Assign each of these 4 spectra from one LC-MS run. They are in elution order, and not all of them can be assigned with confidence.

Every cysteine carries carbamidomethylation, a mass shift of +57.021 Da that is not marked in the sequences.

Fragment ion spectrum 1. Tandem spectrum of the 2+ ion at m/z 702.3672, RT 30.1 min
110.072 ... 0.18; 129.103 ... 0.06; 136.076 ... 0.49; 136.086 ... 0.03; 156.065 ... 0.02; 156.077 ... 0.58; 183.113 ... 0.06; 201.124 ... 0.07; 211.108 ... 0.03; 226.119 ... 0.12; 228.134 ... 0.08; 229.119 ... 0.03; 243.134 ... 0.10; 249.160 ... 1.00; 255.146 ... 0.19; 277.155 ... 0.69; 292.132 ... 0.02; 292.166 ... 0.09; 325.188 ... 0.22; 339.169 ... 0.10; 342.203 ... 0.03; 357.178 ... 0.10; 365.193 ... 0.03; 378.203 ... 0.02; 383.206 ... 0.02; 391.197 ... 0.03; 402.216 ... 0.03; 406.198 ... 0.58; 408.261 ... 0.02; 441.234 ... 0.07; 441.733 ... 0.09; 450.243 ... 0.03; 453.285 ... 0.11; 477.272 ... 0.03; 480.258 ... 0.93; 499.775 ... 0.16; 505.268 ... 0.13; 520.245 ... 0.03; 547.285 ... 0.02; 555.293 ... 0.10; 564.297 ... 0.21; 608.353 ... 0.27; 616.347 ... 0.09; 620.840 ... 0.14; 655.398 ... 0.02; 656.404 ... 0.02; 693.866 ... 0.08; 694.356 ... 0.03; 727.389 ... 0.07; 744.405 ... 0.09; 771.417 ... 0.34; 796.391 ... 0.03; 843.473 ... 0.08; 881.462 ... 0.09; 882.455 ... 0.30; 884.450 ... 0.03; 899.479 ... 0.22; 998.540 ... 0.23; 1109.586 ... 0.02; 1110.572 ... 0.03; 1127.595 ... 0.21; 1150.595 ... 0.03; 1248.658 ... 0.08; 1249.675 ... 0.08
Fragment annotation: 156.077 (y1), 255.146 (y2), 383.206 (y3), 480.258 (y4), 608.353 (y5), 771.417 (y6), 899.479 (y7), 450.243 (y7^2), 998.540 (y8), 499.775 (y8^2), 1127.595 (y9), 564.297 (y9^2), 620.840 (y10^2), 277.155 (b2), 406.198 (b3), 505.268 (b4), 796.391 (b6), 1248.658 (b10), 365.193 (y3-H2O), 882.455 (y7-NH3), 441.733 (y7-NH3^2), 1109.586 (y9-H2O), 555.293 (y9-H2O^2), 249.160 (a2), 378.203 (a3), 477.272 (a4), 201.124 (internal EV-CO), 211.108 (internal EV-H2O), 226.119 (internal PQ), 228.134 (internal VQ), 229.119 (internal EV), 243.134 (internal LE), 292.132 (internal QY), 292.166 (internal YK), 325.188 (internal PQV), 339.169 (internal EVQ-H2O), 342.203 (internal LEV), 357.178 (internal EVQ), 391.197 (internal VQY), 453.285 (internal KPQV), 520.245 (internal EVQY), 110.072 (immonium H), 136.076 (immonium Y)
Proposed peptide: YLEVQYKPQVH, probability 0.99
Modifications: none
Molecular formula: C66H98N16O18
Calculated mass: 1402.7245 Da
Backbone bonds with an ion: 10 of 10

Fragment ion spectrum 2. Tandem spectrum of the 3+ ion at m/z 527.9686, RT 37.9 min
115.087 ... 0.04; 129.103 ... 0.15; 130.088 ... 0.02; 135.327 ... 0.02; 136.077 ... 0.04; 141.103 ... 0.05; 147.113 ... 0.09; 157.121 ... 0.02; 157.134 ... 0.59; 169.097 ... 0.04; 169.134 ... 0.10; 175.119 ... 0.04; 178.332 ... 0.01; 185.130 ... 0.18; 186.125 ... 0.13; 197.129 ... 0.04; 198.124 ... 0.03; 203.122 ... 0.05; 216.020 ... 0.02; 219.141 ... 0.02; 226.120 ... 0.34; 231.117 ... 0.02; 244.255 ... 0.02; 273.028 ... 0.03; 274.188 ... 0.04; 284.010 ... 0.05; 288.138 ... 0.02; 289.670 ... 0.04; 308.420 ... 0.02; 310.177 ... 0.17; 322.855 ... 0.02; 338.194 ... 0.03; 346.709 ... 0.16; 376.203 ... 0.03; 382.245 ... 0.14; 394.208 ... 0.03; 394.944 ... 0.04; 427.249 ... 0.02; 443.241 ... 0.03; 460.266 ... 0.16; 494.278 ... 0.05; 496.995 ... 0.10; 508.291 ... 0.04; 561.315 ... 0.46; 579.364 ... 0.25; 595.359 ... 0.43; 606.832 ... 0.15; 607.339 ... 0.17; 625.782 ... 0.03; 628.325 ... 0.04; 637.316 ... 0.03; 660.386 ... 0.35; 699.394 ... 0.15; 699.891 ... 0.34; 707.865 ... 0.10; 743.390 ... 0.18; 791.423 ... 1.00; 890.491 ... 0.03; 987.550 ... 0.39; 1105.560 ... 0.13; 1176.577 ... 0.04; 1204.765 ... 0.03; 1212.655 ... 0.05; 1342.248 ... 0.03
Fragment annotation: 175.119 (y1), 274.188 (y2), 460.266 (y3), 561.315 (y4), 660.386 (y5), 791.423 (y6), 890.491 (y7), 987.550 (y8), 494.278 (y8^2), 1212.655 (y10), 606.832 (y10^2), 699.394 (y12^2), 185.130 (b2), 595.359 (b6), 346.709 (b7^2), 443.241 (y3-NH3), 289.670 (b6-NH3^2), 338.194 (b7-NH3^2), 157.134 (a2), 169.134 (internal PV-CO), 186.125 (internal GK), 197.129 (internal PV), 198.124 (internal PQ-CO), 203.122 (internal VM-CO), 226.120 (internal PQ), 231.117 (internal VM), 607.339 (y10^2 iso1)
Proposed peptide: AIGKPQPVMVTWVR, probability 0.99
Modifications: none
Molecular formula: C73H120N20O17S
Calculated mass: 1580.8861 Da
Backbone bonds with an ion: 10 of 13

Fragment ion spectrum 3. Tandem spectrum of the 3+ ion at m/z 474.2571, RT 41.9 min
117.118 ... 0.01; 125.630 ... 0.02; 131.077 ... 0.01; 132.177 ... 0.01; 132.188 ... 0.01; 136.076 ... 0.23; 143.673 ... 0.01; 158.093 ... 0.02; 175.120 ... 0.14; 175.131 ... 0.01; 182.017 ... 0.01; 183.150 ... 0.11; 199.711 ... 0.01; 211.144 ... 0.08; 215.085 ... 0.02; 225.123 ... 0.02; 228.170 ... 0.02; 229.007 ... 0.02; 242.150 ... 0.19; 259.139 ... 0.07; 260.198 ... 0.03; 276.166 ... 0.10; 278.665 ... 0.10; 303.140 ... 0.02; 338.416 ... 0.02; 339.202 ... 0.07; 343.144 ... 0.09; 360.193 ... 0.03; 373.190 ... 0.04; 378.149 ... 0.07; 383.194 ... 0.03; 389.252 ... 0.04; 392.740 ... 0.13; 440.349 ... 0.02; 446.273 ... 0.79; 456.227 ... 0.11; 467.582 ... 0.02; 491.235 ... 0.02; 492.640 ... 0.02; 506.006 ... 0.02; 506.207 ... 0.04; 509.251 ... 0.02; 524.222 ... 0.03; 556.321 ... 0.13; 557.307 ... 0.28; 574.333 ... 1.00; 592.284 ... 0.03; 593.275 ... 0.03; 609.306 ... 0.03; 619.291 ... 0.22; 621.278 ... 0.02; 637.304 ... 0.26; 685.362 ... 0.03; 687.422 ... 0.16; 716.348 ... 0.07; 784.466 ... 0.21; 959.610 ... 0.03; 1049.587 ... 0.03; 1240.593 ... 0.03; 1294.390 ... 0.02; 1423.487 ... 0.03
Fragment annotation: 175.120 (y1), 276.166 (y2), 389.252 (y3), 446.273 (y4), 574.333 (y5), 687.422 (y6), 784.466 (y7), 392.740 (y7^2), 242.150 (b2), 373.190 (b3), 637.304 (b5), 158.093 (y1-NH3), 259.139 (y2-NH3), 556.321 (y5-H2O), 557.307 (y5-NH3), 278.665 (y5-H2O^2), 225.123 (b2-NH3), 456.227 (b4-H2O), 619.291 (b5-H2O), 716.348 (b6-H2O), 609.306 (a5), 183.150 (internal PL-CO), 211.144 (internal PL), 339.202 (internal PLQ), 524.222 (internal QMTY), 136.076 (immonium Y)
Proposed peptide: IQMTYPLQGLTR, probability 0.99
Modifications: none
Molecular formula: C63H105N17O18S
Calculated mass: 1419.7544 Da
Backbone bonds with an ion: 9 of 11

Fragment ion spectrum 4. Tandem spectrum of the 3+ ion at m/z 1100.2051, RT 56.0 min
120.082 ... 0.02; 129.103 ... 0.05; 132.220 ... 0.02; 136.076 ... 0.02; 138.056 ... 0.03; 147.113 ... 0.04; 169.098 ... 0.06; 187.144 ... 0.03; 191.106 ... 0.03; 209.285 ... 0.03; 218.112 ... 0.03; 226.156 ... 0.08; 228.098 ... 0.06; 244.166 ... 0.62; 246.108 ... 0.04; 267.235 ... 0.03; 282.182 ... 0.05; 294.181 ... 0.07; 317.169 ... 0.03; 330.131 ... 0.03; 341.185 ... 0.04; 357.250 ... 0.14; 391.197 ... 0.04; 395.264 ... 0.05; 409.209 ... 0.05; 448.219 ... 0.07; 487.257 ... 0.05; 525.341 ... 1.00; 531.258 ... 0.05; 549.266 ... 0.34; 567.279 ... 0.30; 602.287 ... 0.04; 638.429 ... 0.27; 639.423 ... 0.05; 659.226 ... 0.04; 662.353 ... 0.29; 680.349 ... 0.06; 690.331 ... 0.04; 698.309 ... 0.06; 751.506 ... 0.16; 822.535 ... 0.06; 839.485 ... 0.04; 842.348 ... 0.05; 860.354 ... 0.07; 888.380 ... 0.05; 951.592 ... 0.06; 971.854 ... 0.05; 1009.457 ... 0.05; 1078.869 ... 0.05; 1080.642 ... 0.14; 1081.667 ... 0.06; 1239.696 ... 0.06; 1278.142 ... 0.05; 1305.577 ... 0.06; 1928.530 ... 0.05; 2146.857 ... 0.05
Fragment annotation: 147.113 (y1), 244.166 (y2), 357.250 (y3), 525.341 (y5), 638.429 (y6), 751.506 (y7), 822.535 (y8), 951.592 (y9), 1080.642 (y10), 129.103 (y1-H2O), 226.156 (y2-H2O), 409.209 (b4-H2O), 567.279 (b6-H2O), 680.349 (b7-H2O), 169.098 (internal PA), 228.098 (internal SGT-H2O), 246.108 (internal SGT), 282.182 (internal LPA), 330.131 (internal AEE), 395.264 (internal ALLP)
Proposed peptide: Q(+0.98)PISGTLQDEEITLSCSEASAEEALLPALPK, probability 0.40; QPISGTLQ(+0.98)DEEITLSCSEASAEEALLPALPK, probability 0.30; QPISGTLQDEEITLSCSEASAEEALLPALPK via the M+1 peak, probability 0.15

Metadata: The sample was sourced from Homo sapiens. The data were collected using HCD fragmentation.